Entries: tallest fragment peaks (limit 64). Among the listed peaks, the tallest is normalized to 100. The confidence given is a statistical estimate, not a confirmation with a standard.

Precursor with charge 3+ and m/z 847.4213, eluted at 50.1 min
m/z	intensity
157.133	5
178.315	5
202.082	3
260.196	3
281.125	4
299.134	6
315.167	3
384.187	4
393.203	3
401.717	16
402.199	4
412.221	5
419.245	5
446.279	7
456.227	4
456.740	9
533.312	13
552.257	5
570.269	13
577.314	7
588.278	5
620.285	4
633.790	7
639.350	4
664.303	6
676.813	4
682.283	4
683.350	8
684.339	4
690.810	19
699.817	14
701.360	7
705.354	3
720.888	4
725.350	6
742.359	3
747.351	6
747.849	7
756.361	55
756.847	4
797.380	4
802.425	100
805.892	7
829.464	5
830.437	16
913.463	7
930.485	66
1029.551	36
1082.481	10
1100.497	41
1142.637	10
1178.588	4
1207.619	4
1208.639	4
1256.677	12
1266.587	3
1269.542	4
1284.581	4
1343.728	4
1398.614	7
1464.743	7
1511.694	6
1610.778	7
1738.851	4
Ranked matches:
1. ALSASSAHSSSNPSNLVQPQGTLMR (high, 90%)
Modified residues: none
Calculated monoisotopic mass: 2539.2449 Da
Explained intensity: 75%
Backbone bonds with an ion: 8 of 24
Measured neutral mass: 2539.242 Da
Peptide ends: one end was not made by the enzyme
Order taken from the database: A1-N12, P13-S14, P19-Q20, G21-T22, L23-R25
Ion assignments: {"157.133": "a2", "202.082": "internal-SN", "281.125": "internal-SNP-H2O", "299.134": "internal-SNP", "315.167": "internal-SNL", "384.187": "internal-PQGT", "393.203": "y7-NH3 2+", "401.717": "y7 2+", "412.221": "b5-H2O", "419.245": "y3", "456.740": "y8-H2O 2+", "577.314": "y5", "633.790": "b14-H2O 2+", "639.350": "internal-PSNLVQ", "690.810": "b15-H2O 2+", "699.817": "b15 2+", "720.888": "y13 2+", "747.351": "b16-H2O 2+", "747.849": "b16-NH3 2+", "756.361": "b16 2+", "797.380": "b17-NH3 2+", "802.425": "y7", "805.892": "b17 2+", "913.463": "y8-NH3", "930.485": "y8", "1029.551": "y9", "1082.481": "b12-H2O", "1100.497": "b12", "1142.637": "y10", "1256.677": "y11", "1266.587": "b14-H2O", "1284.581": "b14", "1398.614": "b15", "1610.778": "b17", "1738.851": "b18"}

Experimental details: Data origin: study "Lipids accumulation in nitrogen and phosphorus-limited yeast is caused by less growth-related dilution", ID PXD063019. Species in the dataset: Yarrowia lipolytica and Rhodotorula toruloides. Recorded for this sample: strain: IFO0880; material: cells; method: label-free data-dependent acquisition, Orbitrap Fusion Lumos. The protease used was trypsin. Peptides were fragmented with HCD.